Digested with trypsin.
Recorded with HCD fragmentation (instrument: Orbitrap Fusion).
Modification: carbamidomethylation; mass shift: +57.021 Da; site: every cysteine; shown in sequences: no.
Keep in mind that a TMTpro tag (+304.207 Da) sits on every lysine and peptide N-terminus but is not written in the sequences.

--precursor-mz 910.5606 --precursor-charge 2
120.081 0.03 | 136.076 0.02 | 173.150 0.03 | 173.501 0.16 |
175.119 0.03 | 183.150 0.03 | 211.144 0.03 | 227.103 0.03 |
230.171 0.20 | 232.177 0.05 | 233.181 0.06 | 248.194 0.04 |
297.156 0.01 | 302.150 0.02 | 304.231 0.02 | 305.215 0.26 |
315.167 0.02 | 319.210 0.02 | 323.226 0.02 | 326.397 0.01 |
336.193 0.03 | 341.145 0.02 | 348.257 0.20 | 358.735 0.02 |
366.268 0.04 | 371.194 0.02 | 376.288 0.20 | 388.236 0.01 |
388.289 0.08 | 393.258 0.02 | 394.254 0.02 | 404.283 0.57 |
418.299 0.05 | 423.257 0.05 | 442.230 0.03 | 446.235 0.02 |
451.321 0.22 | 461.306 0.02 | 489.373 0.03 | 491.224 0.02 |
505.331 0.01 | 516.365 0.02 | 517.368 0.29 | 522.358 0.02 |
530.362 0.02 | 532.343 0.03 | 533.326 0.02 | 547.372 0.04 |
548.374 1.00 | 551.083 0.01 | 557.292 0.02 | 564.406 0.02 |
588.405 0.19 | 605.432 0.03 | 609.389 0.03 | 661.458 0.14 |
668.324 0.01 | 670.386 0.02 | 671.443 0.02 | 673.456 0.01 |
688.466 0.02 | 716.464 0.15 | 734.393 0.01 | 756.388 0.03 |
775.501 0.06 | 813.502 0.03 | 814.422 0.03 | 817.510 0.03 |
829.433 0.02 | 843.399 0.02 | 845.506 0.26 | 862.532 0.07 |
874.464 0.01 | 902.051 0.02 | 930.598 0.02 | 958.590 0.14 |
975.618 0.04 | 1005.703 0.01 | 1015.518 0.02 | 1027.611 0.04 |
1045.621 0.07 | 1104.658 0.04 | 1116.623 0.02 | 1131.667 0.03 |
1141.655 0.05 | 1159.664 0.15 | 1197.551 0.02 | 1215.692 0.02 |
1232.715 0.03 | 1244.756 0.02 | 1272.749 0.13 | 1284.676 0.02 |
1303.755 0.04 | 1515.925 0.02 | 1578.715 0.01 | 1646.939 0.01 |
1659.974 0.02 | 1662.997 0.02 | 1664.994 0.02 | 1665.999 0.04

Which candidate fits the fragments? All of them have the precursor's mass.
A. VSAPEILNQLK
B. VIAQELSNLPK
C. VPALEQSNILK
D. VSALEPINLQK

Option B: VIAQELSNLPK. Matched ions (b and y): 3 for A, 18 for B, 3 for C and 2 for D.

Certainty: 99%
Annotation:
mz,ion
183.150,internal LP-CO
211.144,internal LP
297.156,internal LSN-H2O
305.215,whole tag
315.167,internal LSN
371.194,internal QEL
376.288,a1
404.283,b1
423.257,y5-NH3²⁺
442.230,internal IAQE
451.321,y1
489.373,a2
517.368,b2
530.362,y2-H2O
548.374,y2
588.405,b3
661.458,y3
688.466,a4
716.464,b4
775.501,y4
817.510,a5
845.506,b5
862.532,y5
902.051,precursor-NH3²⁺
930.598,a6
958.590,b6
975.618,y6
1027.611,b7-H2O
1045.621,b7
1104.658,y7
1131.667,a8
1141.655,b8-H2O
1159.664,b8
1215.692,y8-NH3
1232.715,y8
1244.756,a9
1272.749,b9
1303.755,y9